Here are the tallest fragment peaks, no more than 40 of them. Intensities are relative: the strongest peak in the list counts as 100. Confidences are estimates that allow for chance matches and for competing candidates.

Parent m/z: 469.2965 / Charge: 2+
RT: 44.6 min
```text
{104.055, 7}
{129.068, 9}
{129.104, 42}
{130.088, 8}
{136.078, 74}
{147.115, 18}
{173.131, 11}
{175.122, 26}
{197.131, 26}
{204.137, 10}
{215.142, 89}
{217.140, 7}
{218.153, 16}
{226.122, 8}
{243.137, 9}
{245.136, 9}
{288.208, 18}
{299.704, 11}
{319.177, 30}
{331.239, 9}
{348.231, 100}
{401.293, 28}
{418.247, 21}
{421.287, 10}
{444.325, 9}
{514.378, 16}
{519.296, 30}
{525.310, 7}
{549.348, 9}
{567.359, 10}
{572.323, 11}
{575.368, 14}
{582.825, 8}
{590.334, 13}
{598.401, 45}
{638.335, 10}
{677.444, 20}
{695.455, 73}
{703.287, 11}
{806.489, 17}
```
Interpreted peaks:
y1: 147.115
y5: 598.401
y5^2+: 299.704
y6: 695.455
y6^2+: 348.231
b2: 243.137
y1-H2O: 129.104
y1-NH3: 130.088
a2: 215.142
IPPL internal: 421.287
PPLLQ internal: 549.348
Best candidate: EIPPLLQK
Confidence: high
Modifications: none
Chemical formula: C44H76N10O12
Intensity explained: 46%
Backbone bonds with an ion: 3 of 7
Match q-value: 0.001
Precursor neutral mass: 936.578 Da
Order not shown by the fragments: E1-I2, P4-Q7

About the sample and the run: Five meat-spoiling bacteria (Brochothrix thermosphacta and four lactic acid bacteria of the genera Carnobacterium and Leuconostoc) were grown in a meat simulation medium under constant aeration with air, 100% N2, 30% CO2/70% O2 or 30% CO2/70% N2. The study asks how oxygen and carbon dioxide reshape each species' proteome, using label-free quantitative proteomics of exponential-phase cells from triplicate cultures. Protease used: trypsin. The measurements used Q Exactive HF-X as the mass spectrometer and HCD for fragmentation.